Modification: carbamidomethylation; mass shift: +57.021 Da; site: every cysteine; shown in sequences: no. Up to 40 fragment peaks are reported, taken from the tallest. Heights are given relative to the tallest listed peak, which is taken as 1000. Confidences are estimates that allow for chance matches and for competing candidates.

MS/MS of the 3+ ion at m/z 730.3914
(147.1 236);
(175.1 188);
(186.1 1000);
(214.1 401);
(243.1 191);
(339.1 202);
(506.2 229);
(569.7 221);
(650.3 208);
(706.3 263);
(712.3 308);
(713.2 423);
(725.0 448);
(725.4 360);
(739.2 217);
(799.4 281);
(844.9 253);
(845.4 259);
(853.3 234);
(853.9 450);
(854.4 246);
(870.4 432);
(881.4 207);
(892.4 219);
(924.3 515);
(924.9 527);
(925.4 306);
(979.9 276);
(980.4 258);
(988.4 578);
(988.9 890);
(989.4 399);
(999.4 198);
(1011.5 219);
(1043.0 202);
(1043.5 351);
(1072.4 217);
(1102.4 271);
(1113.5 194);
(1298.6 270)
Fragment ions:
| m/z | ion |
|---|---|
| 175.1 | y1 |
| 870.4 | y7 |
| 999.4 | y8 |
| 1298.6 | y10 |
| 650.3 | y10 2+ |
| 706.3 | y11 2+ |
| 799.4 | y12 2+ |
| 881.4 | y13 2+ |
| 924.9 | y14 2+ |
| 988.9 | y15 2+ |
| 214.1 | b2 |
| 853.3 | y7-NH3 |
| 186.1 | a2 |
| 979.9 | y15-NH3 2+ or y15-H2O 2+ |
Possible identities:
* NVQSYWIWLEPM(ox)KPIIR [0.99]
Chemical formula: C104H157N25O25S; Precursor error: +0.9 ppm; Share of listed intensity explained: 41%; Backbone bonds with an ion: 9 of 16; Protein match: FERM, ARHGEF and pleckstrin domain-containing protein 2 (Farp2, Q91VS8); Order not shown by the fragments: N1-V2, W8-L9, P11-I16

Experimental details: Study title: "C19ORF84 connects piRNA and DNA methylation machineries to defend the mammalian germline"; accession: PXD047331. Taxonomy: Mus musculus. Peptides were produced with trypsin as the protease. How were the spectra acquired? On Orbitrap Fusion Lumos, using HCD. Fragment masses are of low resolution, good to about 0.5 m/z.